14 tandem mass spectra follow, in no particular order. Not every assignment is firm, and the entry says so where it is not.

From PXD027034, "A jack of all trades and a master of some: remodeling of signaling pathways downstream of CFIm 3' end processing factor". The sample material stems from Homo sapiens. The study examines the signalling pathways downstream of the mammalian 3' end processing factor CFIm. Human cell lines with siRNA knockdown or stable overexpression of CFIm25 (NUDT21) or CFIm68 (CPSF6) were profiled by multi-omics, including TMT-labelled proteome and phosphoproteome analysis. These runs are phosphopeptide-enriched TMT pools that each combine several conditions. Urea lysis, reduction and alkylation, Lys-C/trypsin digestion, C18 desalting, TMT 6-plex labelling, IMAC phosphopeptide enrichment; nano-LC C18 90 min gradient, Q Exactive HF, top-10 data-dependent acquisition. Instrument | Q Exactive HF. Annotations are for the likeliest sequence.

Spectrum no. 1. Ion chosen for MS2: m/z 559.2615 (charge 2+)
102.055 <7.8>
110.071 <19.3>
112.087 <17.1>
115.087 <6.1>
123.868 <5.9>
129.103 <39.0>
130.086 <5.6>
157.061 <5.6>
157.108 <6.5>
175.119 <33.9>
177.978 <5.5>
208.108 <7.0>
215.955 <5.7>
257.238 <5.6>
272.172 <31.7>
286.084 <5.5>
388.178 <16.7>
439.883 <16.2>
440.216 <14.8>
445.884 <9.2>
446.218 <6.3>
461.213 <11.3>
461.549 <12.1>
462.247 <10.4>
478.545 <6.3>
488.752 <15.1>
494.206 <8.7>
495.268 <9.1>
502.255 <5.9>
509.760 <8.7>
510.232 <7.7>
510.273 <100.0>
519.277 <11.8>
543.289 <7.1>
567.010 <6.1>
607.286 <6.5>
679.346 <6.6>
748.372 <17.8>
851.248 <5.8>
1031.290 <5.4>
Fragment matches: -
Leading candidate: none found
Precursor neutral mass: 1116.508 Da

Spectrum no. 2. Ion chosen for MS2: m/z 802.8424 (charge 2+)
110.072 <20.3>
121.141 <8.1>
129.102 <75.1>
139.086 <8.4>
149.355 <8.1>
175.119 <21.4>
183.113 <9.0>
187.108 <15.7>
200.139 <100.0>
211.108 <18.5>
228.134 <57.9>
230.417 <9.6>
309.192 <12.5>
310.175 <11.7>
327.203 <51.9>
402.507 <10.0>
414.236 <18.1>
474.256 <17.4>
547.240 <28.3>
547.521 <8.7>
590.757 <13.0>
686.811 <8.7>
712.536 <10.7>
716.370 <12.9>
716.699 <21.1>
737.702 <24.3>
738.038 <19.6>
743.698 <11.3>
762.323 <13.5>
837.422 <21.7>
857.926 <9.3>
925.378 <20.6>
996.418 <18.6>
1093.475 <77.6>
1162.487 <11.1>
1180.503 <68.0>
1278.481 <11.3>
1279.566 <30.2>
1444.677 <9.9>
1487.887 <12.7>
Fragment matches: 175.119 y1 +R, 1278.481 y10, 228.134 b2 +NL, 327.203 b3 +V, 414.236 b4 +S, 762.323 y6-H3PO4, 925.378 y7-H3PO4, 996.418 y8-H3PO4, 1093.475 y9-H3PO4, 547.240 y9-H3PO4^2, 1180.503 y10-H3PO4, 590.757 y10-H3PO4^2, 1279.566 y11-H3PO4, 211.108 b2-NH3, 309.192 b3-H2O, 310.175 b3-NH3, 200.139 a2, 187.108 internal VS
Leading candidate: NLVSPAYC(cam)TQES(ph)R
Reliability: moderate
Runners-up: NLVSPAYC(cam)T(ph)QESR, very low
Protein match: Gamma-taxilin (TXLNG, Q9NUQ3) | Residues: 94-106 | Precursor neutral mass: 1603.670 Da

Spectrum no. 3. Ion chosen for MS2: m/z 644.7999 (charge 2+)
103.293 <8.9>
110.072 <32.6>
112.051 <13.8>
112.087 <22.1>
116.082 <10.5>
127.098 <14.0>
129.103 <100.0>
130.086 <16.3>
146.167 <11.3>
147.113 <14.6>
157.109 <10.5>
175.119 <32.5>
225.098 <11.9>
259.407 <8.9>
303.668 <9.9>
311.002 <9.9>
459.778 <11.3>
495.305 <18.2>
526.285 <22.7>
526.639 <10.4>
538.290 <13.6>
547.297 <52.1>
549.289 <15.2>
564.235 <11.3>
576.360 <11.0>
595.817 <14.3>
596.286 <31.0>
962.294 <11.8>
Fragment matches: -
Leading candidate: unassigned
Precursor neutral mass: 1287.585 Da

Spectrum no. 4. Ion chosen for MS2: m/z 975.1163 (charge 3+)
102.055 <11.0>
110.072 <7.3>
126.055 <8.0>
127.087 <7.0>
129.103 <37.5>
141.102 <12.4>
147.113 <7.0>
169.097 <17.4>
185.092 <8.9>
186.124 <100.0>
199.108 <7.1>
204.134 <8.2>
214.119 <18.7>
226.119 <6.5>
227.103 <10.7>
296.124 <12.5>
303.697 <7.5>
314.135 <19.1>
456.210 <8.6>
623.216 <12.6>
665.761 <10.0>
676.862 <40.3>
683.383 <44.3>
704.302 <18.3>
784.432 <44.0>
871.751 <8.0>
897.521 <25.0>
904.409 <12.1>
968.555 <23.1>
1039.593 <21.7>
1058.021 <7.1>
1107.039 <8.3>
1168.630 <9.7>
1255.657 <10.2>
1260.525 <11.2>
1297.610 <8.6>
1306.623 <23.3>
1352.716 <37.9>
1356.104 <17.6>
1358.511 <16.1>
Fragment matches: -
Leading candidate: no confident match
Precursor neutral mass: 2922.327 Da

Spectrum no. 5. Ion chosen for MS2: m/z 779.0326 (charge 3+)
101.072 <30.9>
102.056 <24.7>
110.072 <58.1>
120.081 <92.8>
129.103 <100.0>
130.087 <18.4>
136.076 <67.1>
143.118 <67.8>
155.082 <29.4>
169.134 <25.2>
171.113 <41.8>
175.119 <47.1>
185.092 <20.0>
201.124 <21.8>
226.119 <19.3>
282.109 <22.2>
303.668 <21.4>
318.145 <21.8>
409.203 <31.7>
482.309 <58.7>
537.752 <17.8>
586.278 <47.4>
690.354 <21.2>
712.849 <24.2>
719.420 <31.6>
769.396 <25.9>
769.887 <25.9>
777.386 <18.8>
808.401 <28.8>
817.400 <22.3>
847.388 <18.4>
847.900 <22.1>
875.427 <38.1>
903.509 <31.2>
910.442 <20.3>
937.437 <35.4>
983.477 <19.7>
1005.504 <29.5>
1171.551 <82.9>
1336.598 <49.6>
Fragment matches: 175.119 y1 +R, 808.401 y7, 937.437 y8 +E, 537.752 y9^2 +H, 1171.551 y10 +P, 586.278 y10^2, 712.849 y13^2 +GPV, 769.396 y14^2 +L, 875.427 y16^2 +PD, 171.113 b2 +AV, 983.477 y18-H3PO4^2, 143.118 a2, 155.082 internal GP, 201.124 internal VT, 102.056 imm E, 110.072 imm H, 120.081 imm F, 136.076 imm Y, 769.887 y14^2 13C
Leading candidate: AVTFS(ph)PDLGPVPHEGLGEYNR
Reliability: high
Formula: C101H152N27O35P | Matched intensity: 56% | Protein match: Calmodulin-regulated spectrin-associated protein 3 (CAMSAP3, Q9P1Y5) | Residues: 681-701 | Precursor neutral mass: 2334.076 Da

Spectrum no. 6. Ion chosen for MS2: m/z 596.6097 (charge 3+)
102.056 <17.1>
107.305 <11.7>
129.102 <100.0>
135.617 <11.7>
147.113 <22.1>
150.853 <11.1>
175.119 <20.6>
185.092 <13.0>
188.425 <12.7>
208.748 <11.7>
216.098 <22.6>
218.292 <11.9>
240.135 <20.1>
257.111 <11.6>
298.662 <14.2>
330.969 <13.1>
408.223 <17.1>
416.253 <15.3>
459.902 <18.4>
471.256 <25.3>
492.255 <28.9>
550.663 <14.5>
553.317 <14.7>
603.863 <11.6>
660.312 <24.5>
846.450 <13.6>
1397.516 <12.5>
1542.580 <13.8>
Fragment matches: -
Leading candidate: no reliable match
Precursor neutral mass: 1786.807 Da

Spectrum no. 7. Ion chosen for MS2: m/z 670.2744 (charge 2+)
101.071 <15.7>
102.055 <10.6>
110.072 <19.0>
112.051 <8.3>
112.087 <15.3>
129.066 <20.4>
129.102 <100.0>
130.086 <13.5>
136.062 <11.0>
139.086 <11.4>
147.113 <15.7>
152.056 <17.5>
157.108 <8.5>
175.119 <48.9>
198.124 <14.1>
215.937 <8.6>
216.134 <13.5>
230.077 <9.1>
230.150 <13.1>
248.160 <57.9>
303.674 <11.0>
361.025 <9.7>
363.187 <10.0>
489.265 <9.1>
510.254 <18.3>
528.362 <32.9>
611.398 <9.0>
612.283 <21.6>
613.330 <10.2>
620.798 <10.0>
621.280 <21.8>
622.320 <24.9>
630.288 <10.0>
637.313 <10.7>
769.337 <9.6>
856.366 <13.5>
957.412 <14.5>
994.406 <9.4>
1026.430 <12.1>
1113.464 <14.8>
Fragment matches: 147.113 y1 +K, 248.160 y2 +T, 363.187 y3 +D, 510.254 y4 +F, 769.337 y7 +GSD, 856.366 y8 +S, 957.412 y9 +T, 216.134 b2 +KS, 129.102 y1-H2O, 130.086 y1-NH3, 230.150 y2-H2O, 1026.430 y10-H3PO4, 1113.464 y11-H3PO4, 198.124 b2-H2O, 994.406 b10-H3PO4, 621.280 precursor-H3PO4^2
Leading candidate: KSS(ph)TSGSDFDTK
Reliability: moderate
Runners-up: KSST(ph)SGSDFDTK, very low; KS(ph)STSGSDFDTK, very low
Protein match: Transcriptional regulator ATRX (ATRX, P46100) | Residues: 782-793 | Precursor neutral mass: 1338.534 Da

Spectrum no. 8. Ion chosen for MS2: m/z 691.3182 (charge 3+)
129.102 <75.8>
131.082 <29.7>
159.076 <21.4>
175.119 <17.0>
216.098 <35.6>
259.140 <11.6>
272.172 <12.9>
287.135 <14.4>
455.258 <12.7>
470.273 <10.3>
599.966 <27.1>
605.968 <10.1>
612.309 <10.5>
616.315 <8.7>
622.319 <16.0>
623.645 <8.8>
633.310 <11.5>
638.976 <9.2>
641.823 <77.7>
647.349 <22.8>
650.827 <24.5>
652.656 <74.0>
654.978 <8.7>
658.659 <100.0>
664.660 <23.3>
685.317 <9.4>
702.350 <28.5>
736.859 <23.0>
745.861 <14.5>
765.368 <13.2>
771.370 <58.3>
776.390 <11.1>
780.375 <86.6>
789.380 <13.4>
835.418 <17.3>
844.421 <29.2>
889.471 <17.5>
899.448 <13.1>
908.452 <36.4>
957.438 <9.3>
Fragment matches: 175.119 y1 +R, 647.349 y6, 776.390 y7 +E, 889.471 y8 +L, 702.350 y13^2, 957.438 y18^2, 159.076 b2 +SA, 216.098 b3 +G, 287.135 b4 +A, 736.859 y14-H3PO4^2, 780.375 y15-H3PO4^2, 844.421 y16-H3PO4^2, 908.452 y18-H3PO4^2, 131.082 a2, 259.140 a4, 658.659 precursor-H3PO4^3, 685.317 precursor-H2O^3
Leading candidate: SAGAKSS(ph)GGREDLESSGLQR
Reliability: low
Runners-up: SAGAKS(ph)SGGREDLESSGLQR, low
Protein match: Jupiter microtubule associated homolog 1 (JPT1, Q9UK76) | Residues: 65-84 | Precursor neutral mass: 2070.933 Da

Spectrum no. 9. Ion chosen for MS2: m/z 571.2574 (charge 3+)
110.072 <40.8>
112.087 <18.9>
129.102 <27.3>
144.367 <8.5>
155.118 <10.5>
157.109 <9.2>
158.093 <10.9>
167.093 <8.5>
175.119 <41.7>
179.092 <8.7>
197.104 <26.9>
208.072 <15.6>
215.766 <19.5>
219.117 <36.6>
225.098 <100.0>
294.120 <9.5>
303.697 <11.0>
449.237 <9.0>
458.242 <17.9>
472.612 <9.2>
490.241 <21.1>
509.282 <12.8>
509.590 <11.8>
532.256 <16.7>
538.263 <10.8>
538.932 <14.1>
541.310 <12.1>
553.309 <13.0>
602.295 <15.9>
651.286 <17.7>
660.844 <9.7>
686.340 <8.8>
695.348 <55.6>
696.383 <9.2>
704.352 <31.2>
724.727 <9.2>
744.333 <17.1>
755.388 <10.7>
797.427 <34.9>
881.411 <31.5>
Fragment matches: -
Leading candidate: no peptide assigned
Precursor neutral mass: 1710.750 Da

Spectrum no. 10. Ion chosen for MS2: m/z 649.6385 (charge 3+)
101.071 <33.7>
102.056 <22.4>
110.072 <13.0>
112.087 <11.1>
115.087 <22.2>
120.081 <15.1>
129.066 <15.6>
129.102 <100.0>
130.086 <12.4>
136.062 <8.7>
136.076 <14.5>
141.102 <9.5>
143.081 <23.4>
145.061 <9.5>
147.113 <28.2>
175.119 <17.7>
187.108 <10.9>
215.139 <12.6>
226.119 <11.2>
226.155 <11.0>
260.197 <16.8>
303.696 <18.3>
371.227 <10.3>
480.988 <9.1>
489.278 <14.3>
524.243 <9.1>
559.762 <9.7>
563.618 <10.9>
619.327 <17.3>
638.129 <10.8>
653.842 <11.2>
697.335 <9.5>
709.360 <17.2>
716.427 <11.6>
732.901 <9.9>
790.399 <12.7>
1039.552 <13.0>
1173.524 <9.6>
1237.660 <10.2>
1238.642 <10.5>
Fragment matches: -
Leading candidate: none found
Precursor neutral mass: 1945.894 Da

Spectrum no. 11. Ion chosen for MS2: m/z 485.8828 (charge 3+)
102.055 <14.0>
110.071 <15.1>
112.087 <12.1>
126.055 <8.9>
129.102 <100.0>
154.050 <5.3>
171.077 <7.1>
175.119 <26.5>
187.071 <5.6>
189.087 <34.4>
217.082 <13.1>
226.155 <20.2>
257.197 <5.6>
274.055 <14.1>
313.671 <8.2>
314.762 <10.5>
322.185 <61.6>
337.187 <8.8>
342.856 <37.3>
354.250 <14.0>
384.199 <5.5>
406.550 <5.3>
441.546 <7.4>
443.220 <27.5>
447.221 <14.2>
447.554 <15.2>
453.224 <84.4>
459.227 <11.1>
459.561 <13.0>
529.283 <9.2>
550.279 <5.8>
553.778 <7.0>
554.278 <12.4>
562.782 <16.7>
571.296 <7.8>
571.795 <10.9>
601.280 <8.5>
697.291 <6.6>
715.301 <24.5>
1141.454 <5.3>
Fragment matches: -
Leading candidate: no confident match
Precursor neutral mass: 1454.627 Da

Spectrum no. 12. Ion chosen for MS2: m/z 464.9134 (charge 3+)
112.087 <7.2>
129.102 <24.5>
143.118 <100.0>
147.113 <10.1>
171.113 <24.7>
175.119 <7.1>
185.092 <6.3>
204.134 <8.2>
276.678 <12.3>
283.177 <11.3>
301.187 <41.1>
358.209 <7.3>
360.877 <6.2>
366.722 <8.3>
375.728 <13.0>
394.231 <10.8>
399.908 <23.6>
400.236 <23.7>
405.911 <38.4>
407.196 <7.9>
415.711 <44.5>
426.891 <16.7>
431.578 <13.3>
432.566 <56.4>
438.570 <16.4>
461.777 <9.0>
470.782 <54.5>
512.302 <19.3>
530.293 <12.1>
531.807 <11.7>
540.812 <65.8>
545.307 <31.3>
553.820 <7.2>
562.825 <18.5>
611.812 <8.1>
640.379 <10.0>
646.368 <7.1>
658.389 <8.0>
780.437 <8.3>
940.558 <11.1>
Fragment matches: 147.113 y1 +K, 204.134 y2 +G, 301.187 y3 +P, 530.293 y6 +GAT, 658.389 y7 +K, 940.558 y10 +PGK, 470.782 y10^2, 611.812 y12^2 +TT(ph), 171.113 b2 +AV, 129.102 y1-H2O, 283.177 y3-H2O, 640.379 y7-H2O, 461.777 y10-H2O^2, 562.825 y12-H3PO4^2, 143.118 a2, 358.209 internal KGAT
Leading candidate: AVTT(ph)PGKKGATPGK
Reliability: high
Formula: C57H102N17O21P | Matched intensity: 44% | Protein match: Nucleolin (NCL, P19338) | Residues: 103-116 | Precursor neutral mass: 1391.718 Da

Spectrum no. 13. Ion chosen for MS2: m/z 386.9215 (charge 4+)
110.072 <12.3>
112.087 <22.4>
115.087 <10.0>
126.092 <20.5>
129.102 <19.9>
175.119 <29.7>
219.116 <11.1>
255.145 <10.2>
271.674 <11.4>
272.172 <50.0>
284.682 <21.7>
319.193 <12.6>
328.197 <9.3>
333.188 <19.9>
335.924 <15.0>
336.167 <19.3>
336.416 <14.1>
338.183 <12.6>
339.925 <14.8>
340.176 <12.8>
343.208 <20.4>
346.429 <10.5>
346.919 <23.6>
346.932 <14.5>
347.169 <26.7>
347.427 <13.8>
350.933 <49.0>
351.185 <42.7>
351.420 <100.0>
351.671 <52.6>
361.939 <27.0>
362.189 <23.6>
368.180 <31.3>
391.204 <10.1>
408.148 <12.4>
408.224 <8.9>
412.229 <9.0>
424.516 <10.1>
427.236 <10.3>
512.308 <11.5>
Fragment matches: -
Leading candidate: not identified
Precursor neutral mass: 1543.657 Da

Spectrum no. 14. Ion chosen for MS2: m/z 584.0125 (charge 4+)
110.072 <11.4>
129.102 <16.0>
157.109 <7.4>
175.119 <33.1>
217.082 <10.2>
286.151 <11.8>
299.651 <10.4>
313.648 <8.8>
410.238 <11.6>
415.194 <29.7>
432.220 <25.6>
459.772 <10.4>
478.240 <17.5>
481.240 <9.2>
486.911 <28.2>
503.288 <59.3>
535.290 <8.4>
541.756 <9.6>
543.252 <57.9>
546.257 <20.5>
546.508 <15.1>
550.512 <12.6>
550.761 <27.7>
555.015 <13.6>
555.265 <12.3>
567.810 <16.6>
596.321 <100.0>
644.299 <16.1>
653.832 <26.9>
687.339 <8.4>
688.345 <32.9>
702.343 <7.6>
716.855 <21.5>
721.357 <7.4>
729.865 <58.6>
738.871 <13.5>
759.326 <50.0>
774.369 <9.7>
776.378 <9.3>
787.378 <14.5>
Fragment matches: 175.119 y1 +R, 410.238 y6^2, 459.772 y7^2 +V, 503.288 y8^2 +S, 567.810 y9^2 +E, 596.321 y10^2 +G, 653.832 y11^2 +D, 286.151 b2 +RE, 415.194 b3 +E, 543.252 b4 +Q, 644.299 b5 +T, 759.326 b6 +D, 157.109 y1-H2O, 688.345 y12-H3PO4^2, 738.871 y13-H3PO4^2, 313.648 b5-H2O^2, 217.082 internal TD, 110.072 imm H
Leading candidate: REEQTDTS(ph)DGESVTHHIRR
Reliability: high
Formula: C89H146N33O39P | Matched intensity: 58% | Protein match: Guanine nucleotide-binding protein-like 1 (GNL1, P36915) | Residues: 44-62 | Precursor neutral mass: 2332.021 Da